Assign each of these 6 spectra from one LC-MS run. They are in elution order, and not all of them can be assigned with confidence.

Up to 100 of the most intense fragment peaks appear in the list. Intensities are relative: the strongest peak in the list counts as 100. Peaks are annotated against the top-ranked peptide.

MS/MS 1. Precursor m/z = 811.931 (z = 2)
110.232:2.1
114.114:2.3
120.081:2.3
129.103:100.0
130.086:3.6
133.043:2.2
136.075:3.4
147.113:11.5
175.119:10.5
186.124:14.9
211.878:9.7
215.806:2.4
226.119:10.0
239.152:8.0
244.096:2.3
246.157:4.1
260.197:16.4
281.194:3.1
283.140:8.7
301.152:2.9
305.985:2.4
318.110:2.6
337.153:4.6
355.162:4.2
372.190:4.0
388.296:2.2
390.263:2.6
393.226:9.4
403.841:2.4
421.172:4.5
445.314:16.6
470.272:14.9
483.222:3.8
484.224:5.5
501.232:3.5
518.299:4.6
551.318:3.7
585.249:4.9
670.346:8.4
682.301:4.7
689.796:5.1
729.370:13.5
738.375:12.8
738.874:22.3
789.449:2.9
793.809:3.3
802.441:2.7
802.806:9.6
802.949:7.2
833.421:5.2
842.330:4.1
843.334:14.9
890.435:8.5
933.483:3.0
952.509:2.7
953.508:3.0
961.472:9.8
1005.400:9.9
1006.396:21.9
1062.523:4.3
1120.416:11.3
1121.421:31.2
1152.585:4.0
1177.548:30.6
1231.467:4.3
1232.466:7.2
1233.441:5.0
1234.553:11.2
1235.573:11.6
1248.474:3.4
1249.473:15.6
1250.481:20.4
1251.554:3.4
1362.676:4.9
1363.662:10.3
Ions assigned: 147.113: y1+ +K | 260.197: y2+ +L | 388.296: y3+ +K | 445.314: y4+ +G | 789.449: y8+ | 952.509: y9+ +Y | 1152.585: y11+ +AE | 470.272: b4+ | 670.346: b6+ +AE | 833.421: b7+ +Y | 890.435: b8+ +G | 961.472: b9+ +A | 1062.523: b10+ +T | 1177.548: b11+ +D | 1234.553: b12+ +G | 1362.676: b13+ +K | 738.375: b14++ +L | 129.103: y1-H2O+ | 130.086: y1-NH3+ | 239.152: b2-NH3+ | 729.370: b14-H2O++ | 933.483: a9+ | 301.152: internal DGK | 421.172: internal AEYG | 136.075: Imm-Y | 738.874: b14++ M+1 | 953.508: y9+ M+1
Putative IDs:
#1 VRVDAEYGATDGKLK at M+1 [confident, 99%]

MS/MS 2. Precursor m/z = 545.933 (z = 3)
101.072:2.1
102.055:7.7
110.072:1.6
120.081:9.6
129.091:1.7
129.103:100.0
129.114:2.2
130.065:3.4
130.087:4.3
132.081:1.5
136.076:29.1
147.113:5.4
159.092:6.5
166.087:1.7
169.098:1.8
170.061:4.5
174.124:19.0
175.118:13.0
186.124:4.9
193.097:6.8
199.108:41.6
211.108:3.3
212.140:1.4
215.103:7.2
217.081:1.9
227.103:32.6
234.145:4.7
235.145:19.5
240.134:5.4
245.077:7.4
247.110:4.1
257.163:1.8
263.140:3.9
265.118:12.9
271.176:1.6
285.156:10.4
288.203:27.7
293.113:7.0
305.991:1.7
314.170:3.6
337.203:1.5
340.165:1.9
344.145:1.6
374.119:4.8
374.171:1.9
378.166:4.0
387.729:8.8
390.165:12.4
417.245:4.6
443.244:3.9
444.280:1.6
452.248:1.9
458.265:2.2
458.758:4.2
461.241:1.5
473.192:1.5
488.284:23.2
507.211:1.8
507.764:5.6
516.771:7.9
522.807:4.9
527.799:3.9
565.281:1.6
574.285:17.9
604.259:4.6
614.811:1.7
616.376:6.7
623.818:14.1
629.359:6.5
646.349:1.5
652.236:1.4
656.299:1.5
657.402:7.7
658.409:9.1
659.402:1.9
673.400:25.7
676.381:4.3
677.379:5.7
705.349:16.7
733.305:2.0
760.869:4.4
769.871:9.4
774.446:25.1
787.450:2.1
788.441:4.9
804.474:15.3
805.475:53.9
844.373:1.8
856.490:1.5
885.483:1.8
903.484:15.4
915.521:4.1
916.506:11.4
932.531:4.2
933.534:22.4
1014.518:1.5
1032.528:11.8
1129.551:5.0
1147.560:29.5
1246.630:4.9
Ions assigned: 175.118: y1+ +R | 288.203: y2+ +I | 417.245: y3+ +E | 488.284: y4+ +A | 616.376: y5+ +K | 673.400: y6+ +G | 337.203: y6++ | 774.446: y7+ +T | 387.729: y7++ | 903.484: y8+ +E | 452.248: y8++ | 1032.528: y9+ +E | 516.771: y9++ | 1147.560: y10+ +D | 574.285: y10++ | 1246.630: y11+ +V | 623.818: y11++ | 705.349: y12++ +Y | 769.871: y13++ +E | 227.103: b2+ +PE | 390.165: b3+ +Y | 604.259: b5+ +VD | 733.305: b6+ +E | 271.176: y2-NH3+ | 885.483: y8-H2O+ | 443.244: y8-H2O++ | 1014.518: y9-H2O+ | 507.764: y9-H2O++ | 1129.551: y10-H2O+ | 565.281: y10-H2O++ | 614.811: y11-H2O++ | 760.869: y13-H2O++ | 199.108: a2+ | 186.124: internal GK | 215.103: internal VD | 217.081: internal DE-CO | 235.145: internal YV-CO | 245.077: internal DE | 257.163: internal GKA | 263.140: internal YV | 265.118: internal EY-CO | 293.113: internal EY | 314.170: internal AEI | 344.145: internal VDE | 374.119: internal DEE | 378.166: internal YVD | 473.192: internal VDEE | 507.211: internal EYVD | 102.055: Imm-E | 129.114: Imm-R | 136.076: Imm-Y
Putative IDs:
#1 PEYVDEETGKAEIR [confident, 99%]

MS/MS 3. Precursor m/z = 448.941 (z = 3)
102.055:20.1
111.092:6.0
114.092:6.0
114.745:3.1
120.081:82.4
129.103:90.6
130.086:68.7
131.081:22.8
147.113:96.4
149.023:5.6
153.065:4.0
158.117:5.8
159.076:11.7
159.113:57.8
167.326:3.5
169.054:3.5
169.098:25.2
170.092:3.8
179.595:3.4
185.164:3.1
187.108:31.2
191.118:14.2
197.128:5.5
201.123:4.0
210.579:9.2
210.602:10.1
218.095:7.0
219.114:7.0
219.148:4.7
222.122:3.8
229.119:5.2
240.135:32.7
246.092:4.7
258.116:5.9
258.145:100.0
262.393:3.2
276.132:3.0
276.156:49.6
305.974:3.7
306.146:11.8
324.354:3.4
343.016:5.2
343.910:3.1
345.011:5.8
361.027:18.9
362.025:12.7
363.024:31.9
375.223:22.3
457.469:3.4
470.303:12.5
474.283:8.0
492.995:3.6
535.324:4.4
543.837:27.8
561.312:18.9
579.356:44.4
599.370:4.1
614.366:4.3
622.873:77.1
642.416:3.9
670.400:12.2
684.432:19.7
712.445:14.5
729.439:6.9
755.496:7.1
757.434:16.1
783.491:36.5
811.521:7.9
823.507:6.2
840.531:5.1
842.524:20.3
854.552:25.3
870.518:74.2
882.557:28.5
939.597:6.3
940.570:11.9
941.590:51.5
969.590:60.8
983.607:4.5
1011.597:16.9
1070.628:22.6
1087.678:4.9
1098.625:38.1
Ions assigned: 147.113: y1+ +K | 276.156: y2+ +E | 375.223: y3+ +V | 684.432: y6+ +PVL | 840.531: y7+ +R | 939.597: y8+ +V | 470.303: y8++ | 543.837: y9++ +F | 579.356: y10++ +A | 622.873: y11++ +S | 187.108: b2+ +VS | 258.145: b3+ +A | 757.434: b7+ | 969.590: b9+ +VL | 129.103: y1-H2O+ | 130.086: y1-NH3+ | 823.507: y7-NH3+ | 535.324: y9-NH3++ | 169.098: b2-H2O+ | 240.135: b3-H2O+ | 159.113: a2+ | 729.439: a7+ | 941.590: a9+ | 131.081: internal SA-CO | 159.076: internal SA | 191.118: internal AF-CO | 197.128: internal PV | 201.123: internal VE-CO | 219.114: internal AF | 229.119: internal VE | 306.146: internal SAF | 474.283: internal AFVR | 102.055: Imm-E | 120.081: Imm-F
Putative IDs:
#1 VSAFVRPVLVEK at M+1 [probable, 95%]

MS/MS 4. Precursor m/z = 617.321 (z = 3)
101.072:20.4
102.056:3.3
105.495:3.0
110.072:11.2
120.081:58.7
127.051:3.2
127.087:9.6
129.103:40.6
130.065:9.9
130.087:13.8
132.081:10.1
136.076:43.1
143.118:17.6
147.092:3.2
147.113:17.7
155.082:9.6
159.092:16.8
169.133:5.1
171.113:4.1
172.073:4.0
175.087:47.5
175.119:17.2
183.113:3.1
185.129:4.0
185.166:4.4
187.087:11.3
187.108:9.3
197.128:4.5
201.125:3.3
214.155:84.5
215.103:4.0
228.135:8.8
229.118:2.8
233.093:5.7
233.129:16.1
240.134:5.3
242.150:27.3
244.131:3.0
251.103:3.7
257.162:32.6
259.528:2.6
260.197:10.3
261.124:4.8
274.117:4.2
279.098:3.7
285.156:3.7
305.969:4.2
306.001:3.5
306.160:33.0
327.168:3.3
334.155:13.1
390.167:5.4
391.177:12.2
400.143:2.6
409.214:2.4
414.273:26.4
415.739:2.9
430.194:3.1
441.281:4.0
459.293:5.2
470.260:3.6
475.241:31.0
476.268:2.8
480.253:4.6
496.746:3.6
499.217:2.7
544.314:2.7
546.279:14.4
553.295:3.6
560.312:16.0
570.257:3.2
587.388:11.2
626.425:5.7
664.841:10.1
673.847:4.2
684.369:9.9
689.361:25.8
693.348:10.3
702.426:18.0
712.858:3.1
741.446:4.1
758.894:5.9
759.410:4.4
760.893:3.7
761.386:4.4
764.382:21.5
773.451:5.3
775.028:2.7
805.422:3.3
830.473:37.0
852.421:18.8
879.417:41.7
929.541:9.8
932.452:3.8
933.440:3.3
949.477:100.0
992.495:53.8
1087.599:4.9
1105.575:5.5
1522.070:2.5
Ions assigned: 147.113: y1+ +K | 260.197: y2+ +I | 459.293: y4+ +QA | 587.388: y5+ +K | 773.451: y7+ +AN(+0.98) | 830.473: y8+ +G | 415.739: y8++ | 929.541: y9+ +V | 1087.599: y11+ +GT | 544.314: y11++ | 673.847: y14++ +GSD | 758.894: y16++ +GL | 334.155: b2+ +FW | 391.177: b3+ +G | 852.421: b17++ | 129.103: y1-H2O+ | 130.087: y1-NH3+ | 441.281: y4-H2O+ | 664.841: y14-H2O++ | 306.160: a2+ | 228.135: internal GLG | 101.072: Imm-Q | 120.081: Imm-F | 159.092: Imm-W
Putative IDs:
#1 FWGLGSDGTVGAN(+0.98)KQAIK [confident, 99%]

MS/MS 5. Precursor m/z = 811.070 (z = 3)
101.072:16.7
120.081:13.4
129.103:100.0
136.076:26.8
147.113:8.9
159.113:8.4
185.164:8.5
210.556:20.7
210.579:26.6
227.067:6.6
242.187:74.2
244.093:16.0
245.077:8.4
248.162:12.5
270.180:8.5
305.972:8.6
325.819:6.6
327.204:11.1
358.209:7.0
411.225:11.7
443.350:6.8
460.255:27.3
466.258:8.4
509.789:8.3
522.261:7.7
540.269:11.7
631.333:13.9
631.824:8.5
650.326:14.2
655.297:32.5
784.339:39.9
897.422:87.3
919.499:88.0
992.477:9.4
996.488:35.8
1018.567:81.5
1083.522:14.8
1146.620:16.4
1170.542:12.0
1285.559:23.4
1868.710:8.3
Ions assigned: 147.113: y1+ +K | 248.162: y2+ +T | 411.225: y3+ +Y | 540.269: y4+ +E | 655.297: y5+ +D | 784.339: y6+ +E | 897.422: y7+ +I | 996.488: y8+ +V | 1083.522: y9+ +S | 1170.542: y10+ +S | 270.180: b2+ +(+57.02)-VL | 327.204: b3+ +G | 919.499: b8+ | 460.255: b8++ | 1018.567: b9+ +V | 509.789: b9++ | 1146.620: b10+ +Q | 631.333: b11++ +D | 522.261: y4-H2O+ | 129.103: a1+ | 242.187: a2+ | 227.067: internal ED-H2O | 244.093: internal QD | 245.077: internal ED | 101.072: Imm-Q | 136.076: Imm-Y
Putative IDs:
#1 (+57.02)-VLGLHLNDVQDSSVIEDEYTK [possible, 60%]
#2 VLGLH(+57.02)LNDVQDSSVIEDEYTK [unlikely, 5%]
Positional isomers that this scan does not fully resolve.

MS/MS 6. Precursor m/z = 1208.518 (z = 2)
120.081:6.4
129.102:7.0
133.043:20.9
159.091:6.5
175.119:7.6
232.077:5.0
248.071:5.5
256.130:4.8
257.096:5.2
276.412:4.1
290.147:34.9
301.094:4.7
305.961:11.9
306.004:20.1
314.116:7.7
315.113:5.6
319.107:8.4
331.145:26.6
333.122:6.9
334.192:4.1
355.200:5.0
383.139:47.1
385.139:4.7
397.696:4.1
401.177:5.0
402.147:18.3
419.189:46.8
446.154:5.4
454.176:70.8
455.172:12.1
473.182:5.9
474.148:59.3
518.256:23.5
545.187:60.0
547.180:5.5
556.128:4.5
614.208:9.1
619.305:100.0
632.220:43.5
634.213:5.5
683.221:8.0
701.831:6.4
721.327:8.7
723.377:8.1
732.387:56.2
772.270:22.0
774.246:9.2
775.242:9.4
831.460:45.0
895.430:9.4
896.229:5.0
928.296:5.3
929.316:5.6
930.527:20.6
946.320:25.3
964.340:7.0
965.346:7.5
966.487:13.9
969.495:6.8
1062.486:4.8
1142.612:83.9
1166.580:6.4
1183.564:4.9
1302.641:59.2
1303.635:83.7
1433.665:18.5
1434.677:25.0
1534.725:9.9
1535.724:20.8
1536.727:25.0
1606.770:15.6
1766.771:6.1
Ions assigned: 290.147: y2+ +RD | 419.189: y3+ +E | 518.256: y4+ +V | 619.305: y5+ +T | 732.387: y6+ +I | 831.460: y7+ +V | 930.527: y8+ +V | 1142.612: y10+ +PD | 1302.641: y11+ +C(+57.02) | 1433.665: y12+ +M | 1534.725: y13+ +T | 331.145: b3+ +C(+57.02)IG | 401.177: y3-H2O+ | 133.043: a1+ | 315.113: internal C(+57.02)AT-H2O | 319.107: internal C(+57.02)AS | 333.122: internal C(+57.02)AT | 1303.635: y11+ M+1 | 1434.677: y12+ M+1 | 1535.724: y13+ M+1 | 1536.727: y13+ M+2
Putative IDs:
#1 C(+57.02)IGC(+57.02)ASC(+57.02)ATMC(+57.02)PDVVITVERD at M+2 [confident, 99%]

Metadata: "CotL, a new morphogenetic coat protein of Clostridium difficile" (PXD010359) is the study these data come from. The biological source of the sample is Clostridioides difficile 630. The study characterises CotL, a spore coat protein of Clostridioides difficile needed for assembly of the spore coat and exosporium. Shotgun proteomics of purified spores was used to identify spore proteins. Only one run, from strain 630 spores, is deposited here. enzyme=trypsin. Fragmentation by HCD; spectra measured on Q Exactive HF.